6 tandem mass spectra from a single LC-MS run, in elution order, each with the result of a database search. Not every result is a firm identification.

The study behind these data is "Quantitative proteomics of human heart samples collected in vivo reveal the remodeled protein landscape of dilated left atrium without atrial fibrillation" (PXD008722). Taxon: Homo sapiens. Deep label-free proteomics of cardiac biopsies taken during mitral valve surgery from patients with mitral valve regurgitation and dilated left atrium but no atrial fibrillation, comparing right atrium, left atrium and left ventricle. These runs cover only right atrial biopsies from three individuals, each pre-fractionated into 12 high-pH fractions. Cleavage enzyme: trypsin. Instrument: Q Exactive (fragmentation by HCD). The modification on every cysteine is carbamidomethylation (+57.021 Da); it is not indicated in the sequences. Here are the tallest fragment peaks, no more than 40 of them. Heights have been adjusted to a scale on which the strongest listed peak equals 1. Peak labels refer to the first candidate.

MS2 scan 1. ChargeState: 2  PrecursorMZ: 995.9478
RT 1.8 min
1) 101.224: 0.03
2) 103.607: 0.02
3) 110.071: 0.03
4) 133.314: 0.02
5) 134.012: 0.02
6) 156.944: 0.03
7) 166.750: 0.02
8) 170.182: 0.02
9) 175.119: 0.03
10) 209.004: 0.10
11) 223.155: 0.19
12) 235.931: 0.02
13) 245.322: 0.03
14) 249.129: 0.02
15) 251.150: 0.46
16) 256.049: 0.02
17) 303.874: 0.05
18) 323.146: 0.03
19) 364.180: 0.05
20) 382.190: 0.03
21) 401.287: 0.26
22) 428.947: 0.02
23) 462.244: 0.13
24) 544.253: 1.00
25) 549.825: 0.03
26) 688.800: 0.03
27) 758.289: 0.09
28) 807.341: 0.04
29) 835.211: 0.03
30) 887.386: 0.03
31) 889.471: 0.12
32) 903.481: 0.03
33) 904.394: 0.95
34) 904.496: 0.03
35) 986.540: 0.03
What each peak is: none made
Best hit: no peptide assigned

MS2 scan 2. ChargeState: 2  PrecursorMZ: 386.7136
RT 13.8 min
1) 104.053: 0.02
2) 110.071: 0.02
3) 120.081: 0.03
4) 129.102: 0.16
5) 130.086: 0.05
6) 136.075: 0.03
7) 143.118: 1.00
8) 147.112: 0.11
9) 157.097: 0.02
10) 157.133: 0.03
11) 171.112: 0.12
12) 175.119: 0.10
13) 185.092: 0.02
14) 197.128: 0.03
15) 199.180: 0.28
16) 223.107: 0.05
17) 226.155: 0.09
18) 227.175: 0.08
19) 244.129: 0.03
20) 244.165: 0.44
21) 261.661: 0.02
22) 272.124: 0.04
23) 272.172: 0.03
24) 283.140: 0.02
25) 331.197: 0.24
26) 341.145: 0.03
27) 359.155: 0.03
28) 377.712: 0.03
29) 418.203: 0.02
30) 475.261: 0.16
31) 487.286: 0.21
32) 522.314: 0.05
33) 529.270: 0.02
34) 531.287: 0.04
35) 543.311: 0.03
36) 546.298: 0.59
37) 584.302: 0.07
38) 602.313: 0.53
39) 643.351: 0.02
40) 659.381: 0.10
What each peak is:
y2 244.165
y3 331.197
y1-H2O 129.102
a2 171.112
y1 147.112
y2-H2O 226.155
y1-NH3 130.086
precursor-H2O^2 377.712
b5 529.270
Best hit: TPKDSPK 0.35; or another sequence or form 0.65

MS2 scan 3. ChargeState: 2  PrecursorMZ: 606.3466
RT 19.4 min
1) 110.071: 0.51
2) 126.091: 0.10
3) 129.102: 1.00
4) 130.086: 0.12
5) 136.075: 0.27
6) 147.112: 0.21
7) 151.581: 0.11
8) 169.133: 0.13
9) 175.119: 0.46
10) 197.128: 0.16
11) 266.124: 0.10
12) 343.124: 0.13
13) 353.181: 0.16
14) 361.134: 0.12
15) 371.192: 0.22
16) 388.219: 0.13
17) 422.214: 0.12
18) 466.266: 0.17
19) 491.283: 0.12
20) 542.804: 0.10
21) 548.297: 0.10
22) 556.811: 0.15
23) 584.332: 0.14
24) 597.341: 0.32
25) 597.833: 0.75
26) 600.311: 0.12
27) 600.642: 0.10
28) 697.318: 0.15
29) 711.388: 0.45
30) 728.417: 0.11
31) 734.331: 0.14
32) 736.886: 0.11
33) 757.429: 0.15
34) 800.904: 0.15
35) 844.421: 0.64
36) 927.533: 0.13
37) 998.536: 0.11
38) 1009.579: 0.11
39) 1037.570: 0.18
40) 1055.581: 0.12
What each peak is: none made
Best hit: no confident match

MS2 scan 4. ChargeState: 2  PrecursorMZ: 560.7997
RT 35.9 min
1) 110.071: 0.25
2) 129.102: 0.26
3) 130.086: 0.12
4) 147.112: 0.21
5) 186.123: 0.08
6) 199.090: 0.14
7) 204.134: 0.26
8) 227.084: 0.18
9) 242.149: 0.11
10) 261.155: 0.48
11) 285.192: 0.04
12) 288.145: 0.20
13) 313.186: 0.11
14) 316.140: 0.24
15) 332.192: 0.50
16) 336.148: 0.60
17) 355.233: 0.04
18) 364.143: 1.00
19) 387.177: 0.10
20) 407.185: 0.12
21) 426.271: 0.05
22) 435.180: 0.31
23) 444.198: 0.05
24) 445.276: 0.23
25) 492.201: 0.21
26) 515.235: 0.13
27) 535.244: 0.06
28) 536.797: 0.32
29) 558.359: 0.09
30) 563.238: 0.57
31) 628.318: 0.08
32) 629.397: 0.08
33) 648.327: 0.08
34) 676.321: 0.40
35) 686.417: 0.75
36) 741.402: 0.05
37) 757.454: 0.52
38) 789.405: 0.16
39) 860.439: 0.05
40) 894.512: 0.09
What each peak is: none made
Best hit: not identified

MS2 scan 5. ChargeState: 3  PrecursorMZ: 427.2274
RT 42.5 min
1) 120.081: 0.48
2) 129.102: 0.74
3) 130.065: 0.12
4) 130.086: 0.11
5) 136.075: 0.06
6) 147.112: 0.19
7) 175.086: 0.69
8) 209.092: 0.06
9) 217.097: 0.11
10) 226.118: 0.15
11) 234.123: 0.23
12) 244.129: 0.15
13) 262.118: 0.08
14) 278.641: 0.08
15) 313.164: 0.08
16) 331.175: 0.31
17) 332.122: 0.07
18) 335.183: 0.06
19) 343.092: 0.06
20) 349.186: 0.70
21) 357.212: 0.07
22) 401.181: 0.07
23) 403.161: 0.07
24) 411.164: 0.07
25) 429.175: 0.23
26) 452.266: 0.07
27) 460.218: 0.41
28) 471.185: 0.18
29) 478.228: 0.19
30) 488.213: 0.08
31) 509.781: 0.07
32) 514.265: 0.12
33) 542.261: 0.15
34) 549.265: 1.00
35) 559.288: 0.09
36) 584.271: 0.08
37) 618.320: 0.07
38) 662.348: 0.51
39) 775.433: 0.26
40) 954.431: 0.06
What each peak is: none made
Best hit: unidentified

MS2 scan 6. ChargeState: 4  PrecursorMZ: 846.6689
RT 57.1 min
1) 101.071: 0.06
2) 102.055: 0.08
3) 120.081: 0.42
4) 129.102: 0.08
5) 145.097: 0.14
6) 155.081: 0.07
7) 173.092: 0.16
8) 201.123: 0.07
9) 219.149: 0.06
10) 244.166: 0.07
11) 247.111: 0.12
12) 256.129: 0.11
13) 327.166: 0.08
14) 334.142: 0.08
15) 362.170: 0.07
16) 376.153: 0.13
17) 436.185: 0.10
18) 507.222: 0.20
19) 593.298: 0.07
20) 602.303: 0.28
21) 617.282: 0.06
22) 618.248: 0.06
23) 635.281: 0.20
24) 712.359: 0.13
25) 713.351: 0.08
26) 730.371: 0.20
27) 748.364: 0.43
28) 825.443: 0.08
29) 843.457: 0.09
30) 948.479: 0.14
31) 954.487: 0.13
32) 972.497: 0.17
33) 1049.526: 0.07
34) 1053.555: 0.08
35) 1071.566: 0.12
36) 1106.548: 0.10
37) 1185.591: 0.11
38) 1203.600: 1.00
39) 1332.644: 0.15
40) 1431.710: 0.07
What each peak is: none made
Best hit: no peptide assigned